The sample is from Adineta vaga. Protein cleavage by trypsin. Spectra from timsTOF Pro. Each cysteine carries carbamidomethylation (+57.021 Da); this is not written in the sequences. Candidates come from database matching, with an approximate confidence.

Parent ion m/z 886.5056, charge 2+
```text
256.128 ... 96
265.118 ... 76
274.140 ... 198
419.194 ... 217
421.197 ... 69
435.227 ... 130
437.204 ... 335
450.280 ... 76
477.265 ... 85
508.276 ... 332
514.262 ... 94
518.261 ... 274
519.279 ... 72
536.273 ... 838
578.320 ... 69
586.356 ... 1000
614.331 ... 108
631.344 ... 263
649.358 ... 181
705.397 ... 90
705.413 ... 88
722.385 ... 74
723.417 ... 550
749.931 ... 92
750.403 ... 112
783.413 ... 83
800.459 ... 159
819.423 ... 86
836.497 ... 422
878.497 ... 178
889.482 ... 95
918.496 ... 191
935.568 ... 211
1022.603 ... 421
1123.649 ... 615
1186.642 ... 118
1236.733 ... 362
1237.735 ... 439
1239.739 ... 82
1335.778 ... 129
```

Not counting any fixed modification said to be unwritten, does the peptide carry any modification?
No, none to report.

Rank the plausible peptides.
TATYVITSVIHPLTQK
Posterior probability: 99%

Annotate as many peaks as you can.
m/z 256.128: b3-H2O
m/z 265.118: internal-TY
m/z 274.140: b3
m/z 419.194: b4-H2O
m/z 435.227: internal-ATYV
m/z 437.204: b4
m/z 508.276: a5
m/z 518.261: b5-H2O
m/z 536.273: b5
m/z 586.356: y5
m/z 631.344: b6-H2O
m/z 649.358: b6
m/z 705.397: y6-H2O
m/z 723.417: y6
m/z 749.931: y13++
m/z 750.403: b7
m/z 800.459: y14++
m/z 819.423: b8-H2O
m/z 836.497: y7
m/z 918.496: b9-H2O
m/z 935.568: y8
m/z 1022.603: y9
m/z 1123.649: y10
m/z 1186.642: b11
m/z 1236.733: y11
m/z 1237.735: y11 M+1

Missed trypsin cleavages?
No missed sites.

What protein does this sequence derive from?
Uncharacterized protein (EDS130_LOCUS13422, A0A814ESL6, Adineta ricciae), residues 2308 to 2323; it is shared, with other genes numbering 20.

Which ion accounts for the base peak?
The ion y5 gives the peak at m/z 586.356; it corresponds to the last 5 residues (PLTQK), charge 1+.